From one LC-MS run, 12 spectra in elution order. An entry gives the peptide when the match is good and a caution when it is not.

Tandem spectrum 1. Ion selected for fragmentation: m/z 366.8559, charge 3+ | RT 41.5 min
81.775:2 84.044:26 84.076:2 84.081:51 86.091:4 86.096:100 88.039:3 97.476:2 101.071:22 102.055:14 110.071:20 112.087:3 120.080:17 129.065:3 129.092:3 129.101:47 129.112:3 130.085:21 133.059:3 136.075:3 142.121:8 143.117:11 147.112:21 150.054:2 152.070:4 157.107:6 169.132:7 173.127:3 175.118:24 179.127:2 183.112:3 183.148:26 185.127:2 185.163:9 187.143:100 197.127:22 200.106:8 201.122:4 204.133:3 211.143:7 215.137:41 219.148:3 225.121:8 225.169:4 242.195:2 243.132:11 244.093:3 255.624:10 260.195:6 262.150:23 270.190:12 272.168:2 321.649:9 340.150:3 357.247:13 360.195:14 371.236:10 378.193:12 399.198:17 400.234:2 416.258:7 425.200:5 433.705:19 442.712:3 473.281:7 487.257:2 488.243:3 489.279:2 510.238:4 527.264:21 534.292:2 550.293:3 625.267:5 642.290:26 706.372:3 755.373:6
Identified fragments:
84.044	Imm-E-18
86.096	Imm-L/I
101.071	Imm-Q
102.055	Imm-E
110.071	Imm-H
112.087	Imm-R-17
129.112	Imm-R
157.107	y1-18
175.118	y1
187.143	a2
197.127	b2-18
200.106	y3^2
215.137	b2
225.121	internal LE-18
243.132	internal LE
244.093	internal N[Deamidated]Q
255.624	y4-17^2
262.150	y2
321.649	y5^2
378.193	y6^2
433.705	y7-18^2
442.712	y7^2
510.238	y4-17
527.264	y4
625.267	y5-17
642.290	y5
755.373	y6
Ranking:
#1 TLELN[Deamidated]QHSR: 98%
Chemical formula: C45H75N15O17; Calculated mass: 1097.5465 Da; Backbone bonds with an ion: 7 of 8; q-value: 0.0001; Species: Mus musculus; Observed mass: 1097.546 Da

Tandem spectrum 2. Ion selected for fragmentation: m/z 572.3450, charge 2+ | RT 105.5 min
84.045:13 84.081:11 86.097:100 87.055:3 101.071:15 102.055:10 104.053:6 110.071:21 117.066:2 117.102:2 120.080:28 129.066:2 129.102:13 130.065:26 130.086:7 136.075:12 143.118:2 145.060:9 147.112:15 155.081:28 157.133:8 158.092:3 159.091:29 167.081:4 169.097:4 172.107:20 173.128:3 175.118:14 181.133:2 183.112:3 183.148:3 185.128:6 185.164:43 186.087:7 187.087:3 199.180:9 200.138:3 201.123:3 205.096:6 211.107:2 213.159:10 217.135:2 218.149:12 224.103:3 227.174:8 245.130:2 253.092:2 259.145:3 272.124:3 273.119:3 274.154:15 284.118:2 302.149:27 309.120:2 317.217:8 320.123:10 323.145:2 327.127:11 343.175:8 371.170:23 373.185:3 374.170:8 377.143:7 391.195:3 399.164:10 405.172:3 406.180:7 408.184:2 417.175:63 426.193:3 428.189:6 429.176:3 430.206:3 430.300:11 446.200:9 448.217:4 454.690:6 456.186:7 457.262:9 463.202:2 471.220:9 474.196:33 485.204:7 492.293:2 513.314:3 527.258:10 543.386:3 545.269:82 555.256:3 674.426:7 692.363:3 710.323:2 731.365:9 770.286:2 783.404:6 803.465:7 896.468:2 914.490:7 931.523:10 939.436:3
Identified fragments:
84.045	Imm-E-18
84.081	Imm-K-17
86.097	Imm-L/I
101.071	Imm-Q
102.055	Imm-E
104.053	Imm-M
129.102	y1-18
130.086	y1-17
147.112	y1
185.164	a2
200.138	y2-18
201.123	y2-17
213.159	b2
218.149	y2
317.217	y3
374.170	internal EMI
430.300	y4
457.262	y8-18^2
543.386	y5
674.426	y6
803.465	y7
914.490	y8-17
931.523	y8
Ranking:
#1 LVQEMILVAK: 99%
Chemical formula: C52H94N12O14S; Calculated mass: 1142.6733 Da; Backbone bonds with an ion: 8 of 9; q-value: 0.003; Species: Mus musculus; Observed mass: 1142.675 Da

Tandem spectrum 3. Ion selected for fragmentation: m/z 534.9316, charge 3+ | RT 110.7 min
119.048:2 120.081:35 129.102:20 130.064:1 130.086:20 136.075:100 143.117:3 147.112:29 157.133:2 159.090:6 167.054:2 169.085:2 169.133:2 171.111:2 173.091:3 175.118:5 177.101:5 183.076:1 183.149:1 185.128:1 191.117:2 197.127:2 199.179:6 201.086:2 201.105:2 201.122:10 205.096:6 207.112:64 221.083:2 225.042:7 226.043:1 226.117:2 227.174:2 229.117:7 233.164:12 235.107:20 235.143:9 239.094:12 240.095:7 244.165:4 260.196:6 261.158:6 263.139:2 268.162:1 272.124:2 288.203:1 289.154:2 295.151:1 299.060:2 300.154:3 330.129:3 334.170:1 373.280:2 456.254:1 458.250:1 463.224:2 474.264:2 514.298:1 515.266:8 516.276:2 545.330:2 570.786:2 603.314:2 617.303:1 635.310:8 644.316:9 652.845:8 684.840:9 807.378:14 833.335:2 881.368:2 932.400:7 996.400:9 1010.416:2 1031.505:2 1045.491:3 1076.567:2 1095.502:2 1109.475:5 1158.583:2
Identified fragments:
129.102	y1-18
130.086	y1-17
136.075	Imm-Y
143.117	internal LG-28
147.112	y1
171.111	internal LG
173.091	internal EA-28
183.076	internal EA-18
199.179	internal LI-28
201.086	internal EA
201.122	internal VE-28
207.112	a2
227.174	internal LI
229.117	internal VE
235.107	b2
235.143	internal YV-28
260.196	y2
263.139	internal YV
300.154	internal VEA
334.170	b3
373.280	y3
570.786	y10^2
635.310	y11^2
652.845	y12-64^2
684.840	y12^2
1076.567	y10-64
Ranking:
#1 AYVEANQM[Oxidation]LGDLIK with a sodium ion in place of a proton (+21.982 Da) (unlocalised): 40%
Observed mass: 1601.773 Da

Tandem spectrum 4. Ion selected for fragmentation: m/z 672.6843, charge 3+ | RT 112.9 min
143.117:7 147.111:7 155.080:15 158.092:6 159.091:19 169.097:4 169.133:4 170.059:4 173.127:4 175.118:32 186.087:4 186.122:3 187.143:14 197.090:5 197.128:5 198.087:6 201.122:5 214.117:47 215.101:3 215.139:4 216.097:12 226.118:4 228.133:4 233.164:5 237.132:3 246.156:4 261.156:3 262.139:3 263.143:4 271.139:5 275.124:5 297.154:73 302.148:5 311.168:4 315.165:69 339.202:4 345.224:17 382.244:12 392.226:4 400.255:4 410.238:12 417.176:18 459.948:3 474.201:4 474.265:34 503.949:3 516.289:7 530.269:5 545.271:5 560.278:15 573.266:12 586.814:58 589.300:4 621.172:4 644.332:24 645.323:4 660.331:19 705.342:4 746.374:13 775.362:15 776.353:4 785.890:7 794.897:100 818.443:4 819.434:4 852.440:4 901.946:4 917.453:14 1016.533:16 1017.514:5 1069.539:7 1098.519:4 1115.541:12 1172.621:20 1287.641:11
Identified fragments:
155.080	internal PG
158.092	y1-17
175.118	y1
186.122	a2
187.143	internal TI-28
197.090	b2-17
197.128	internal TI-18
198.087	internal NT-18
214.117	b2
215.139	internal TI
216.097	internal NT
297.154	b3-18
302.148	internal PGF
315.165	b3
345.224	y3
410.238	b4-18
417.176	internal PGFD
474.265	y4
573.266	internal PGFDGV
586.814	y11^2
644.332	y12^2
660.331	y6
746.374	y14^2
775.362	y7
785.890	y15-18^2
794.897	y15^2
917.453	y8
1016.533	y9
1172.621	y11
1287.641	y12
Ranking:
#1 VNTIPGFDGVVK[Methyl]DADEAVR: 90%
Chemical formula: C88H142N24O30; Calculated mass: 2015.0324 Da; Backbone bonds with an ion: 13 of 18; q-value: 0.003; Species: Mus musculus; Observed mass: 2015.031 Da

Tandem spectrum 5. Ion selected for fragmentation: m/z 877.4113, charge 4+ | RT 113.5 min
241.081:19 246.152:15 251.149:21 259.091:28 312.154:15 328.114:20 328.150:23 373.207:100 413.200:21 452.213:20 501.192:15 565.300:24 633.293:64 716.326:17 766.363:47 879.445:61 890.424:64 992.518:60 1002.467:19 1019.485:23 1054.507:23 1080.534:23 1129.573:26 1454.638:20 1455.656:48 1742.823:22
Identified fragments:
241.081	b2-18
251.149	internal IH
259.091	b2
328.114	b3-18
328.150	internal PTE
373.207	y3
565.300	y9^2
766.363	y6
879.445	y7
992.518	y8
1002.467	b27^3
1054.507	y28^3
1080.534	y19^2
1129.573	y9
Ranking:
#1 EESPTELESAHHPFTAPN[Deamidated]SSDIHLLYTEPEK: 70%
Observed mass: 3505.616 Da

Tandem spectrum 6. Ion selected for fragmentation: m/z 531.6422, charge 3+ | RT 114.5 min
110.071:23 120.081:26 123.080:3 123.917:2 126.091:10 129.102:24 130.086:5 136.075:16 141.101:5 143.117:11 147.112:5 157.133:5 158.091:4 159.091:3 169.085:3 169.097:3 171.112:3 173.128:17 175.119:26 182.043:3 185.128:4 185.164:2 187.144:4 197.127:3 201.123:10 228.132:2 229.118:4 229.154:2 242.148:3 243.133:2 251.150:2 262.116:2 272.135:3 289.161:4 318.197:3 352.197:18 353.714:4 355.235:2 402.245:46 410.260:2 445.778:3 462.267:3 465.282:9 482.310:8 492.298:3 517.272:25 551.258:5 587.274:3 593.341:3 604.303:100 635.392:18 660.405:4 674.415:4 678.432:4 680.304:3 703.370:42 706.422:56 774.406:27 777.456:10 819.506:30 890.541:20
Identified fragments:
110.071	Imm-H
126.091	Imm-K(ac)-17
143.117	Imm-K(ac)
157.133	internal AL-28
158.091	y1-17
171.112	internal AV
175.119	y1
185.128	internal AL
187.144	a2
197.127	b2-18
201.123	internal DL-28
228.132	internal LN
229.118	internal DL
242.148	internal K[Acetyl]A
251.150	internal LH
272.135	y2-17
289.161	y2
318.197	b5^2
352.197	b3
353.714	b6^2
355.235	internal IK[Acetyl]A
402.245	y3
410.260	b7^2
445.778	b8^2
465.282	b4
517.272	y4
587.274	y5-17
604.303	y5
635.392	b5
678.432	a6
703.370	y6
706.422	b6
774.406	y7
819.506	b7
890.541	b8
Ranking:
#1 TLHIK[Acetyl]ALAVSDLNR: 90%
Chemical formula: C70H121N21O21; Calculated mass: 1591.9046 Da; Backbone bonds with an ion: 11 of 13; Observed mass: 1591.905 Da

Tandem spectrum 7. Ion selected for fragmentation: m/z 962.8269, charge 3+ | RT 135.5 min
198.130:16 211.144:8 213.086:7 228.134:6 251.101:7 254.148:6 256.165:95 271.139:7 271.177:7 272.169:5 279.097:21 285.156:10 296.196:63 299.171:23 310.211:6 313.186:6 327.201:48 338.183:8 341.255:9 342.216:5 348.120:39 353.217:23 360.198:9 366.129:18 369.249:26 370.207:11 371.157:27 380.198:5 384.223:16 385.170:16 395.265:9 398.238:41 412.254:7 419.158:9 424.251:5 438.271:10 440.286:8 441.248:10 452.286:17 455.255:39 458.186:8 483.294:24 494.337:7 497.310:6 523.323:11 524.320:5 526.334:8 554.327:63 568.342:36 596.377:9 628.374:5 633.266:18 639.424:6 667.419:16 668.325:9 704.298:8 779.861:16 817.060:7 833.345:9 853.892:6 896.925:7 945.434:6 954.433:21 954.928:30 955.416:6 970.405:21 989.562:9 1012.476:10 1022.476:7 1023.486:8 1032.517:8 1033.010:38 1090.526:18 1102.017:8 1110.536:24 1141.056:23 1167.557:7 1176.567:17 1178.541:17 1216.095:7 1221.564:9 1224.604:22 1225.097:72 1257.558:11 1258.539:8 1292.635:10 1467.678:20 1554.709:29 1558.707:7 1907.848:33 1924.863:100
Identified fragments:
228.134	internal AGV
254.148	internal GVP
256.165	b3
296.196	internal VPV
299.171	internal AAGV
313.186	internal IAAG
327.201	internal AIAA
338.183	internal SLH
341.255	a4
353.217	internal GVPV
369.249	b4
371.157	internal PGTD
395.265	internal VPVV
440.286	b5
458.186	internal PGTDS
568.342	b7
633.266	y5
667.419	b8
704.298	y6
833.345	y7
954.433	y18-17^2
954.928	y18-17^2 M+1
970.405	y8
1012.476	y19^2
1102.017	y21-17^2
1110.536	y21^2
1257.558	y11
1467.678	y13
1554.709	y14
1907.848	y18-17
1924.863	y18
Ranking:
#1 AIAIAAGVPVVPGTDSPISSLHEAHEFSN: 99%
Chemical formula: C128H200N34O42; Calculated mass: 2885.4559 Da; Backbone bonds with an ion: 14 of 28; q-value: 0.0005; Observed mass: 2885.459 Da

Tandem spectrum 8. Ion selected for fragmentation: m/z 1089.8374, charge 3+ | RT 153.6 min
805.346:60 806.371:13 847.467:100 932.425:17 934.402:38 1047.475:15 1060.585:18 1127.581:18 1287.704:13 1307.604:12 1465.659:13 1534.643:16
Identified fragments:
805.346	y7
932.425	b8
934.402	y8
1047.475	y9
1307.604	y11
1465.659	y13
Ranking:
#1 LQDYGFHAPTMSWPVAGTLM[Oxidation]IEPTESEDK as its M+1 isotope: 60%
Observed mass: 3266.490 Da (M+1 peak)

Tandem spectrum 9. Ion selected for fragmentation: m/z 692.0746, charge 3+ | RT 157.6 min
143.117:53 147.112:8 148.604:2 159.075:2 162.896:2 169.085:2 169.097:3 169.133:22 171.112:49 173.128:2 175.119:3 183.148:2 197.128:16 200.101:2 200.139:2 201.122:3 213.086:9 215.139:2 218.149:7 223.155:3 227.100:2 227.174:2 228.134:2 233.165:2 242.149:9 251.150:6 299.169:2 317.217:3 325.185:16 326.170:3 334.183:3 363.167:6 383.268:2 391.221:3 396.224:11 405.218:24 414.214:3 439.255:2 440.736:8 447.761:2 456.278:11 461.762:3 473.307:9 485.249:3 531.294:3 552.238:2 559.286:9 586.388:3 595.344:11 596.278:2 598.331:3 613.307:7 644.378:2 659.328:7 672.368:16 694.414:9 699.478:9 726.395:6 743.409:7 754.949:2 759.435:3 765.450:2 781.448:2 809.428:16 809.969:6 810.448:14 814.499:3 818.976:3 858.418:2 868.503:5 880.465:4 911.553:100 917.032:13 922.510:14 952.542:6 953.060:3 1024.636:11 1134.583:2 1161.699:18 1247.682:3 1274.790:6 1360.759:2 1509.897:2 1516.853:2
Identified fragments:
143.117	a2
147.112	y1
169.097	internal AP
169.133	internal PV-28
171.112	b2
197.128	internal PV
200.101	internal QA
200.139	y2-18
201.122	y2-17
213.086	internal PD
218.149	y2
223.155	internal LH-28
227.174	internal II
228.134	internal VQ
242.149	b3
251.150	internal LH
299.169	internal VQA
317.217	y3
325.185	internal PVQ
326.170	internal IPD
363.167	internal QAY
396.224	internal APVQ
414.214	internal YLH
439.255	internal IPDI
456.278	y8^2
473.307	y4
485.249	internal AYLH
559.286	internal PVQAY
586.388	y5
595.344	internal PDIIK[Formyl]
672.368	internal PVQAYL
694.414	internal PDIIK[Formyl]V
699.478	y6
754.949	y13^2
809.969	y14-18^2
814.499	y7
818.976	y14^2
868.503	y15^2
911.553	y8
917.032	y16^2
952.542	y17^2
1024.636	y9
1161.699	y10
1274.790	y11
Ranking:
#1 GLAPVQAYLHIPDIIK[Formyl]VAK: 90%
Chemical formula: C98H160N24O25; Calculated mass: 2073.1986 Da; Backbone bonds with an ion: 16 of 18; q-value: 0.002; Observed mass: 2073.202 Da

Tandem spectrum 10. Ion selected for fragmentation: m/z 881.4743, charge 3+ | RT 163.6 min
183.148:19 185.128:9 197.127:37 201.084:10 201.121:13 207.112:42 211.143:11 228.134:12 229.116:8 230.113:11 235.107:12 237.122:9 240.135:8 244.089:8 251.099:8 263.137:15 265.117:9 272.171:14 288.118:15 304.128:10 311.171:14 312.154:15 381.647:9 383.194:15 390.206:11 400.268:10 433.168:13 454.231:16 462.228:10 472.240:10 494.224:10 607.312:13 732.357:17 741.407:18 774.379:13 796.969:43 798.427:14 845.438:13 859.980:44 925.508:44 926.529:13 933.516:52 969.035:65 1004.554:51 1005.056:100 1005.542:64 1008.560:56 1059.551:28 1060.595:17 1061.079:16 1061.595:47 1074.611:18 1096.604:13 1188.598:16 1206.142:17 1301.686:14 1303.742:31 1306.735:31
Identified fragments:
207.112	a2
235.107	b2
272.171	y2
288.118	internal SEA
304.128	b3-18
400.268	y3
433.168	b4-18
859.980	y15^2
933.516	y16^2
969.035	y17^2
1004.554	y18^2
1005.056	y18^2 M+1
1060.595	y8
1061.079	y19^2
1096.604	y20^2
1306.735	y10
Ranking:
#1 AYSEALAAFGNGALFVEK[Methyl]FIEKPR: 25%
#2 AYSEALAAFGNGALFVEKFIE[Methyl]KPR: 5%
The fragments leave the site open.
Observed mass: 2641.401 Da

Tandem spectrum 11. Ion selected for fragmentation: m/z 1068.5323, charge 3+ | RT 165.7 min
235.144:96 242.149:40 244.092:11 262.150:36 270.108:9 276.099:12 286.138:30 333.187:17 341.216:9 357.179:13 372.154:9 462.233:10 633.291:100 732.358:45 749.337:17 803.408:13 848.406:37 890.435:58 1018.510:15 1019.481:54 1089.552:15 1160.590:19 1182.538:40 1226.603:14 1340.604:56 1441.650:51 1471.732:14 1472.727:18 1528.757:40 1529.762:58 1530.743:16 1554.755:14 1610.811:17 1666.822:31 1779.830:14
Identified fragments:
242.149	b2
270.108	internal GPD
286.138	internal DVA
333.187	y3
341.216	b3
749.337	y7
848.406	y8
1018.510	y10
1089.552	y11
1160.590	y12
1226.603	b11
1471.732	y15
1472.727	y15 M+1
1528.757	y16
1529.762	y16 M+1
Ranking:
#1 IQVNPNEVNAFM[Oxidation]WLGPDVAAAVVATEDGTR as its M+3 isotope: 70%
#2 IQVNPNEVNAFMW[Oxidation]LGPDVAAAVVATEDGTR as its M+3 isotope: 15%
The fragments leave the site open.
Species: Mus musculus; Observed mass: 3202.575 Da (M+3 peak)

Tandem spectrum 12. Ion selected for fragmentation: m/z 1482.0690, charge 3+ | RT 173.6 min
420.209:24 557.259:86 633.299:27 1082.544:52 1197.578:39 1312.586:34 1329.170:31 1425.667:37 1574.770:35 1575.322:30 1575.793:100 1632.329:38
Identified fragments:
420.209	y3
557.259	y4
1082.544	y9
1197.578	y10
1312.586	y11
1329.170	y23^2
1425.667	y12
Ranking:
#1 LWESMSTQAFLPSPPLPSDILTYTELVLDDQGQLVHMNR as its M+2 isotope: 35%
#2 LWESMSTQ[Deamidated]AFLPSPPLPSDILTYTELVLDDQGQLVHMNR as its M+1 isotope: 20%
A deamidated peptide is hard to tell from a heavier isotope of the unmodified one.
Observed mass: 4443.185 Da (M+2 peak)

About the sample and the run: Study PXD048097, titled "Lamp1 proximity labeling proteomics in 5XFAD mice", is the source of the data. Source species: Mus musculus. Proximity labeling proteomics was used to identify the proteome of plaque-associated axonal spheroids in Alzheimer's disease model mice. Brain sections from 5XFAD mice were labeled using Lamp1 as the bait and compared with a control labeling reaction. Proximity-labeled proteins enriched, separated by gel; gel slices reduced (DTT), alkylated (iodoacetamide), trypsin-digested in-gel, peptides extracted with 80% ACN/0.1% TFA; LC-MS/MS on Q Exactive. The enzyme used for digestion was trypsin. Fragmentation: HCD; instrument: Q Exactive.